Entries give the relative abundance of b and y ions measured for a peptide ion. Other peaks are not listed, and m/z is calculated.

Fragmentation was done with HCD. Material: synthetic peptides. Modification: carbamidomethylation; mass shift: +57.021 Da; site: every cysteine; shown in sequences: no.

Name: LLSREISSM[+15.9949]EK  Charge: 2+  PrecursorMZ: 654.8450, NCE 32
<peaks>
(147.113,100) <y_1>
(227.175,27) <b_2>
(276.155,49) <y_2>
(423.191,18) <y_3>
(470.309,13) <b_4>
(510.223,16) <y_4>
(541.761,13) <y_9++>
(597.255,30) <y_5>
(598.303,17) <y_10++>
(599.351,30) <b_5>
(710.339,17) <y_6>
(712.435,51) <b_6>
(799.467,52) <b_7>
(839.382,11) <y_7>
(886.499,38) <b_8>
(1033.535,35) <b_9>
(1082.515,15) <y_9>
(1162.577,54) <b_10>
</peaks>

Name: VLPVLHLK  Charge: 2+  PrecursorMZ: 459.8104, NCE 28
<peaks>
(147.113,1) <y_1>
(213.160,14) <b_2>
(260.197,1) <y_2>
(305.208,1) <y_5++>
(310.213,1) <b_3>
(353.734,100) <y_6++>
(397.256,3) <y_3>
(409.281,1) <b_4>
(410.276,3) <y_7++>
(510.340,8) <y_4>
(522.365,1) <b_5>
(609.408,4) <y_5>
(659.424,1) <b_6>
(706.461,52) <y_6>
(819.545,1) <y_7>
</peaks>

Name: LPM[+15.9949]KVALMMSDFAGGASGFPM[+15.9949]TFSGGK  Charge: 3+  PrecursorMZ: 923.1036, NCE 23
<peaks>
(147.113,8) <y_1>
(211.144,11) <b_2>
(261.156,15) <y_3>
(348.188,23) <y_4>
(420.700,27) <y_8++>
(495.256,7) <y_5>
(566.261,9) <y_11++>
(596.304,10) <y_6>
(617.306,22) <b_11++>
(656.380,8) <b_6>
(658.801,10) <y_14++>
(690.840,15) <b_12++>
(694.319,8) <y_15++>
(726.358,20) <b_13++>
(743.339,8) <y_7>
(783.380,10) <b_15++>
(818.898,8) <b_16++>
(840.392,100) <y_8>
(862.414,17) <b_17++>
(987.460,19) <y_9>
(1044.482,40) <y_10>
(1118.577,8) <b_10>
(1131.514,47) <y_11>
(1202.551,17) <y_12>
(1233.604,12) <b_11>
(1259.573,19) <y_13>
(1316.594,42) <y_14>
(1451.709,10) <b_13>
</peaks>